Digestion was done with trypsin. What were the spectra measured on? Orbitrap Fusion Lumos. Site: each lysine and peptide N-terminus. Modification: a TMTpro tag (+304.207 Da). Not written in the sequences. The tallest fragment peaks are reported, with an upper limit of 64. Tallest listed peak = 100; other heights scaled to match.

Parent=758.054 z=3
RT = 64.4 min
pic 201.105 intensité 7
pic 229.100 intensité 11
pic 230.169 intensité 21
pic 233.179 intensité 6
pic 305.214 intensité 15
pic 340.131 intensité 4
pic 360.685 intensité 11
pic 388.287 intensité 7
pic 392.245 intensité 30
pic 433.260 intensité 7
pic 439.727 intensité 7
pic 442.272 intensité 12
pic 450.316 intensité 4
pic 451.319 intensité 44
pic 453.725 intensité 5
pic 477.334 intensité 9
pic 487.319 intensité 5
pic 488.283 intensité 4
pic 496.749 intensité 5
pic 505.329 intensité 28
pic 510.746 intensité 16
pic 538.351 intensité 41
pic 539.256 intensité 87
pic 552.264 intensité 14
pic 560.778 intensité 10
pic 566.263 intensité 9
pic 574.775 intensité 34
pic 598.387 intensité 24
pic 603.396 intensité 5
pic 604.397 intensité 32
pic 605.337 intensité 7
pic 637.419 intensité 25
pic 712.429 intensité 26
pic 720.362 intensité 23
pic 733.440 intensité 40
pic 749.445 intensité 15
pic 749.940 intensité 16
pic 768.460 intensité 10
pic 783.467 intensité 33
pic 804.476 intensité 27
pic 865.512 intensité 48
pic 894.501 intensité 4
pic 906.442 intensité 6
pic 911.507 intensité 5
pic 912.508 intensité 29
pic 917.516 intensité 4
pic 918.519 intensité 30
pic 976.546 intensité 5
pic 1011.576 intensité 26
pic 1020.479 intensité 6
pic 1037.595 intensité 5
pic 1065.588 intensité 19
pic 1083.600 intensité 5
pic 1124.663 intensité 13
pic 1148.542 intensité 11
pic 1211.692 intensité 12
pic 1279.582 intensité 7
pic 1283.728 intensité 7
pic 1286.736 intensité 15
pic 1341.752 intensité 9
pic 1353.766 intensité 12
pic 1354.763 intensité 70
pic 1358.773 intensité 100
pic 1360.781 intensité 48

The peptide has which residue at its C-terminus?
K (lysine).

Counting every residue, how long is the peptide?
It has 14 residues.

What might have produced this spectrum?
HYDWNGAMQPMVSK, 0.99

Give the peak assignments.
whole tag (305.214) | b3++ (360.685) | y5++ (433.260) | b1 (442.272) | y1 (451.319) | b4++ (453.725) | y6-H2O++ (488.283) | b5++ (510.746) | y2 (538.351) | b6++ (539.256) | b7-NH3++ (566.263) | b7++ (574.775) | b2 (605.337) | y3 (637.419) | b3 (720.362) | y4 (768.460) | y5 (865.512) | b4 (906.442) | y6-NH3 (976.546) | b5 (1020.479) | b7 (1148.542) | b8 (1279.582)
Likely also present: SIVEANFK (2+, m/z 758.45): b2 (505.329) | y2 (598.387) | b3 (604.397) | y3 (712.429) | b4 (733.440) | y4 (783.467) | b5 (804.476) | y5 (912.508) | b6 (918.519) | y6 (1011.576) | b7 (1065.588) | y7 (1124.663)